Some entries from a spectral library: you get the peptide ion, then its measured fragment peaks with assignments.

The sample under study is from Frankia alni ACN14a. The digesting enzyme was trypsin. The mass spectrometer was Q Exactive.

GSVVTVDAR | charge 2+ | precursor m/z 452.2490
[70.0659] 212
[72.0815] 999 [imm. V]
[84.0451] 168
[84.0814] 53
[86.0971] 364
[101.0715] 101
[102.0556] 37
[104.0536] 35
[110.0717] 84
[117.0667] 41 [a2]
[120.0810] 40
[129.0662] 32
[129.1027] 107
[130.0863] 39
[136.0758] 115
[141.0658] 33
[143.1180] 41
[145.0605] 53 [b2]
[147.1131] 49
[158.0926] 47 [y1-17]
[159.0764] 46 [int(DA-28)]
[159.1128] 47 [int(SV-28)]
[165.0550] 32
[171.1493] 117 [int(VV-28)]
[173.1295] 40 [int(VT-28)]
[175.1191] 272 [y1]
[182.0815] 66
[187.0716] 33 [int(DA)]
[187.1078] 68 [int(SV)]
[198.1233] 52
[199.1441] 41 [int(VV)]
[201.1235] 78 [int(VT)]
[215.1032] 36 [int(VD)]
[215.5003] 36
[218.6373] 87
[226.1186] 520 [b3-18]
[237.1353] 36
[244.1291] 193 [b3]
[246.1562] 610 [y2]
[246.1806] 36
[249.1597] 47
[269.1243] 37
[286.1514] 35
[288.2031] 225
[289.1646] 74
[298.1405] 60
[343.2070] 47
[361.1812] 84 [y3]
[386.2085] 33
[403.2323] 74
[443.2426] 46 [p-18(2+)]
[460.2508] 106 [y4]
[464.2539] 53
[468.2442] 49
[482.2719] 68
[490.2622] 88
[501.3418] 33
[561.2990] 567 [y5]
[561.7802] 32
[577.3185] 50
[589.3307] 52
[610.3304] 45
[617.3259] 44
[660.3677] 341 [y6]
ID confidence: 99%

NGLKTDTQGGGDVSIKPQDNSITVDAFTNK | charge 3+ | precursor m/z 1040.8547
[226.1188] 90 [int(PQ)]
[242.1862] 78 [int(LK)]
[244.1291] 48 [y2-17]
[261.1556] 151 [y2]
[285.1558] 301 [b3]
[341.1443] 47 [int(PQD)]
[345.1759] 47 [y3-17]
[362.2035] 193 [y3]
[509.2725] 120 [y4]
[514.2996] 79 [b5]
[572.7659] 95 [b12(2+)]
[580.3096] 264 [y5]
[629.3253] 112 [b6]
[656.8140] 80 [b14-18(2+)]
[695.3361] 171 [y6]
[730.3796] 49 [b7]
[775.3782] 279 [y14(2+)]
[783.3953] 42
[794.4031] 70 [y7]
[839.4248] 215 [y15(2+)]
[858.4325] 117 [b8]
[860.3814] 43
[895.4526] 194 [y8]
[939.4866] 60 [y17(2+)]
[946.1357] 89 [y27(3+)]
[956.4784] 67 [b19(2+)]
[970.4468] 83
[984.1637] 46
[989.0189] 109 [y18(2+)]
[1008.5389] 67 [y9]
[1013.4781] 55
[1029.1837] 59
[1029.5042] 131 [b11]
[1034.8540] 126 [p-18(3+)]
[1035.1779] 343 [p-17(3+)]
[1095.5717] 56 [y10]
[1113.5470] 44 [b22(2+)]
[1132.0688] 119 [y22(2+)]
[1133.0349] 50
[1144.5240] 195 [b12]
[1159.5574] 58
[1209.6118] 157 [y11]
[1243.5857] 114 [b13]
[1244.6089] 56
[1246.6138] 100 [y24(2+)]
[1271.1237] 81 [b25(2+)]
[1295.5990] 53
[1304.1311] 98 [y25(2+)]
[1312.6072] 92 [b14-18]
[1324.6296] 92 [y12]
[1330.6323] 112 [b14]
[1331.6128] 47
[1354.6504] 259 [y26(2+)]
[1408.6787] 45
[1418.7377] 92
[1419.1993] 123
[1425.6924] 82 [b15-18]
[1443.7081] 209 [b15]
[1531.7485] 62 [y14-18]
[1532.7330] 106 [y14-17]
[1533.7081] 42
[1549.7528] 999 [y14]
[1571.8075] 144 [b16]
[1677.8444] 114 [y15]
ID confidence: 99%

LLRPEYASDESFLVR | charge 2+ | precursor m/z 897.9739
[129.1024] 225
[136.0756] 79 [imm. Y]
[140.7461] 53
[143.1176] 53
[157.1091] 71 [y1-18]
[159.0911] 50
[175.1190] 861 [y1]
[185.0921] 91
[186.0871] 54
[199.1799] 222 [a2]
[227.1011] 56 [int(PE)]
[227.1746] 60 [b2]
[257.1611] 73 [y2-17]
[274.1876] 62 [y2]
[355.2774] 57 [a3]
[366.2517] 60 [b3-17]
[378.5101] 62
[383.2754] 682 [b3]
[390.1678] 60 [int(PEY)]
[603.2861] 70
[609.3692] 215 [b5]
[621.3711] 252 [y5]
[631.8093] 88
[672.8404] 52
[695.8382] 58 [b12-18(2+)]
[707.3442] 77
[746.4192] 240
[750.4176] 670 [y6]
[776.3774] 246 [y13-17(2+)]
[784.8826] 71 [y13(2+)]
[843.4691] 63 [b7]
[865.4314] 68 [y7]
[876.9463] 63
[880.4370] 195
[888.9460] 314
[889.4614] 496 [p-17(2+)]
[952.4889] 80 [y8]
[983.4969] 88
[1023.5178] 87 [y9]
[1032.5183] 80
[1042.5013] 275
[1045.5361] 775 [b9]
[1046.5255] 206
[1082.5565] 75
[1096.5323] 73
[1121.1516] 66
[1174.5735] 209 [b10]
[1186.5806] 293 [y10]
[1190.5840] 69
[1227.5881] 172
[1243.6077] 70 [b11-18]
[1255.1201] 93
[1261.6154] 75 [b11]
[1276.6558] 67
[1277.6655] 177
[1284.6335] 78
[1298.1222] 168
[1408.6815] 200 [b12]
[1412.6779] 999 [y12]
[1493.7866] 71
[1521.7473] 78 [b13]
[1522.7607] 89 [b13 isotope]
[1592.8257] 102 [a14]
[1620.8225] 228 [b14]
ID confidence: 99%